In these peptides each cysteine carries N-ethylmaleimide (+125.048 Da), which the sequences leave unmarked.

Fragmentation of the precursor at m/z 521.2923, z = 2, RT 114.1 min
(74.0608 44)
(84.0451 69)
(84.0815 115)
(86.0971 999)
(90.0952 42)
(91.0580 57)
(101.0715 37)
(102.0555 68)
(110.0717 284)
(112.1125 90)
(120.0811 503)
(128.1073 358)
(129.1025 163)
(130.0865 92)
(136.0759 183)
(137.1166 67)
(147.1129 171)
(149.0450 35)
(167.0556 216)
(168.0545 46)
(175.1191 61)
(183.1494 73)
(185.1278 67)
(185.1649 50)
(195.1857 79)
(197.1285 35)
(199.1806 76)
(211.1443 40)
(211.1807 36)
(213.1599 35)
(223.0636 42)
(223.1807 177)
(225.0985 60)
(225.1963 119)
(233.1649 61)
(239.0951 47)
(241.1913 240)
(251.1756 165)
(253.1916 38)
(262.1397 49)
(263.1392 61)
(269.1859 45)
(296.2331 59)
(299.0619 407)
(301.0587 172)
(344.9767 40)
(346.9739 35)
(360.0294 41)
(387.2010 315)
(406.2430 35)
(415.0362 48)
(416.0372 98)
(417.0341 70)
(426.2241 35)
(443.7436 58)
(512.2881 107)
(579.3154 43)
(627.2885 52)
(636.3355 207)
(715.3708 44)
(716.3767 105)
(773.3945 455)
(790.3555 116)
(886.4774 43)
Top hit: (ac)-ILHGLGFDK
Certainty: favoured, 80%
Other possibilities: something else - outside chance, 20%
Observed mass: 1040.570 Da
Ion assignments:
84.0815 → Imm-K-NH3
86.0971 → Imm-L/I
110.0717 → Imm-H
120.0811 → Imm-F
128.1073 → a1
129.1025 → y1-H2O
130.0865 → y1-NH3
147.1129 → y1
241.1913 → a2
251.1756 → b2-H2O
262.1397 → y2
269.1859 → b2
387.2010 → y7++
406.2430 → b3
443.7436 → y8++
512.2881 → parent-H2O++
579.3154 → y5
636.3355 → y6
773.3945 → y7
886.4774 → y8

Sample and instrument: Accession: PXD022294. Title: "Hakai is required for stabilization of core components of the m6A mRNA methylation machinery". The biological material was derived from Drosophila melanogaster. The sample: strain: S2R+; material: cells; silac mix: Hakai knockdown (heavy) vs lacZ control knockdown (light), forward. Protein cleavage by trypsin. Spectra were recorded on Q Exactive Plus using HCD fragmentation.